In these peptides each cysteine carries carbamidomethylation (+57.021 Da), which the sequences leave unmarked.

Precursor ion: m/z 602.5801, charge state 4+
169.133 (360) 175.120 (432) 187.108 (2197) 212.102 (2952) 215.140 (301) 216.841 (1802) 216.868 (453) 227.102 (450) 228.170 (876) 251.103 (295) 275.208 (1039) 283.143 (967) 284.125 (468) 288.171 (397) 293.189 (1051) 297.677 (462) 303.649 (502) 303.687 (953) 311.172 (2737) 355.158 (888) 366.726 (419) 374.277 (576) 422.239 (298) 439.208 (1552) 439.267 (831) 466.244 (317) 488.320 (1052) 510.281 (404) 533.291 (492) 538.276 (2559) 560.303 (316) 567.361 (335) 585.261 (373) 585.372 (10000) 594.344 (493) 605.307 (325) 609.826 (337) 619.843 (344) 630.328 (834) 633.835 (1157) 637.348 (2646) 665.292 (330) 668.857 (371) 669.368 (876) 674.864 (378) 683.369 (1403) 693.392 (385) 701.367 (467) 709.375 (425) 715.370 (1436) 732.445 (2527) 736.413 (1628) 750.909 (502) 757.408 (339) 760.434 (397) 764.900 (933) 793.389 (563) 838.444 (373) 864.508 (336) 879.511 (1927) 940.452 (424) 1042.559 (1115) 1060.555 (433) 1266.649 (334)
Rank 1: VPGFHVVKPEGAFYFFPNVKK
Conf.: 0.99
Molecular formula: C120H171N27O26
Calculated monoisotopic mass: 2406.2889 Da
Precursor mass error: +1.0 ppm
Matched intensity: 68%
Bond coverage: 11 of 20
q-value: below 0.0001
Measured neutral mass: 2406.291 Da
Stretches of unproven order: V1-H5, P9-F13
Matched peaks:
y(5) 585.372
PN internal 212.102
PNV internal 311.172
b(6) 637.348
b(5) 538.276
y(6) 732.445
y(7) 879.511
b(7) 736.413
PGFH internal 439.208
y(12)-NH3++ 715.370
b(13)++ 683.369
y(8) 1042.559
y(4) 488.320
y(5)++ 293.189
y(2) 275.208
b(14)++ 764.900
PEGA internal 355.158
VK internal 228.170
PNVK internal 439.267
y(3) 374.277
PEG internal 284.125
PE internal 227.102
y(6)++ 366.726
a(5) 510.281
b(13)-NH3++ 674.864
b(15)++ 838.444
a(2) 169.133
b(8) 864.508
PEGAFY internal 665.292

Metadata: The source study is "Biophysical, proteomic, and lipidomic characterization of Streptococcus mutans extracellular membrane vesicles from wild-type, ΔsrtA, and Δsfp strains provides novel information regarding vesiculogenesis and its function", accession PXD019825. Taxon: Streptococcus mutans serotype C. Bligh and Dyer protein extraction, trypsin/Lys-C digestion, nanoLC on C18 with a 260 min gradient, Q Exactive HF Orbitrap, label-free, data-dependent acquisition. For digestion, trypsin was used. What were the spectra measured on? Q Exactive HF.